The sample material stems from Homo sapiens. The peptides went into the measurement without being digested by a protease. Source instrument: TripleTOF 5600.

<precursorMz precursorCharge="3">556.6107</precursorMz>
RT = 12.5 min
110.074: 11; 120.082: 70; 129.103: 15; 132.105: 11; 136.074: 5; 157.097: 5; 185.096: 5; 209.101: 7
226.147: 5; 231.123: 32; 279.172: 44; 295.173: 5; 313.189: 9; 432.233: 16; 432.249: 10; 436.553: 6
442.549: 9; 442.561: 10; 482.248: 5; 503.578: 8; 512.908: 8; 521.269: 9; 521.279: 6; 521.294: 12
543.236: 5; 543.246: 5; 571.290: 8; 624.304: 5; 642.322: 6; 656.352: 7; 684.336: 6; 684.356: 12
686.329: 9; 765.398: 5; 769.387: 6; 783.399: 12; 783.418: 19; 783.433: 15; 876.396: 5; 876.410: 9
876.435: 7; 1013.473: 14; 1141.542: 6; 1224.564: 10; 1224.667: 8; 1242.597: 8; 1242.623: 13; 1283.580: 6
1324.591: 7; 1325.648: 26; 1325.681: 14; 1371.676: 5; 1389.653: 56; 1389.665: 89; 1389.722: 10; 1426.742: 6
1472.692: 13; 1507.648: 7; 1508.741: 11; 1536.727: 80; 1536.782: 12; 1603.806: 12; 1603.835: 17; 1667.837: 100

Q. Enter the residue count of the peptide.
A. It contains 14 residues.

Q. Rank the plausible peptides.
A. SPKHAYVKDDTM[Oxidation]FL, probability 0.99

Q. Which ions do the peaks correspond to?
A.
132.11 y1
279.17 y2
185.10 b2
313.19 b3
157.10 b3(2+)
521.28 b5
684.36 b6
783.42 b7
571.29 b10(2+)
1242.62 b11
1389.65 b12
1536.73 b13
295.17 b3-H2O
432.23 b4-H2O
765.40 b7-H2O
1325.65 b12-CH4SO
686.33 b12-H2O(2+)
656.35 a6
1508.74 a13
1667.84 p
209.10 HA internal
110.07 immonium H
120.08 immonium F
136.07 immonium Y

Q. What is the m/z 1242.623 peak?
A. At m/z 1242.623: b11, corresponding to the first 11 residues (SPKHAYVKDDT), charge 1+.

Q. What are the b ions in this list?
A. b2, b3, b5, b6, b7, b10, b11, b12 and b13.

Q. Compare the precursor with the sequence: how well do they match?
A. +4.7 ppm, based on a calculated m/z of 556.6081.